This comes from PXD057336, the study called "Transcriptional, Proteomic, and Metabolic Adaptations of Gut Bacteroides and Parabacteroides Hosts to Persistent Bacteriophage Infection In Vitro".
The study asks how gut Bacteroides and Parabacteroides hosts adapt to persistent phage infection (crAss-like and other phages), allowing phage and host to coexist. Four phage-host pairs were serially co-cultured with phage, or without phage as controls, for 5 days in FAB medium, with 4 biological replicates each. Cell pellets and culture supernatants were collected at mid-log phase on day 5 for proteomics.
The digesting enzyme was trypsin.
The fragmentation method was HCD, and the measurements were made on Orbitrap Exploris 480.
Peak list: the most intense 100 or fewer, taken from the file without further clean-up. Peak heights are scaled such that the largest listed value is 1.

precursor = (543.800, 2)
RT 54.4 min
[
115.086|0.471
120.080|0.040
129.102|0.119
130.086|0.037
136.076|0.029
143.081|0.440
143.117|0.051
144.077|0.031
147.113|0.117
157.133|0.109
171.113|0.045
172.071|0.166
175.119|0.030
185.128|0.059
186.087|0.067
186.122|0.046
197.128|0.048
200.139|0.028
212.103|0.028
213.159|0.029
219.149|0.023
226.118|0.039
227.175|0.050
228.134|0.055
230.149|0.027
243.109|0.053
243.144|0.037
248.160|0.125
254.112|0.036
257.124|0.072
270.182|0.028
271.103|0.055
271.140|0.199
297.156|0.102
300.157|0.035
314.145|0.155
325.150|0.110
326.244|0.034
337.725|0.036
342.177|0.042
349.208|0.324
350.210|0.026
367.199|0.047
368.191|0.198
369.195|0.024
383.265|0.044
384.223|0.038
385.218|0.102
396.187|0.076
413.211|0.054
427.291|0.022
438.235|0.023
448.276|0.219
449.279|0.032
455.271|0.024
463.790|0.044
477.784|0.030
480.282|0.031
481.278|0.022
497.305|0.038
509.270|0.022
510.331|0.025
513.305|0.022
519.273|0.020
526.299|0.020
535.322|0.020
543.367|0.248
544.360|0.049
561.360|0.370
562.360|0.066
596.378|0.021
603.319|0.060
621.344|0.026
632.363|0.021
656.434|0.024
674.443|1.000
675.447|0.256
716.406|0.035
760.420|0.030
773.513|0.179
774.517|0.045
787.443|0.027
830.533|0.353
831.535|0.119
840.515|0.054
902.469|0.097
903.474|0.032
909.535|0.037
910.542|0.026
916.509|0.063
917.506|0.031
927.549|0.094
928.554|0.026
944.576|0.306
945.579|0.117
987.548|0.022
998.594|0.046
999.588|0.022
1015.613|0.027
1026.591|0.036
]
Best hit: AIDAININSR
Match probability: 90%
Also possible: n/a
Intensity explained: 7%; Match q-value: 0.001; Measured neutral mass: 1085.585 Da; Order not fixed by the main ion series: A1-I2, N6-S9
What each peak is:
175.119  y1
603.319  y5
716.406  y6
787.443  y7
902.469  y8
185.128  b2
300.157  b3
385.218  y7-H2O++
157.133  a2
903.474  y8 isotope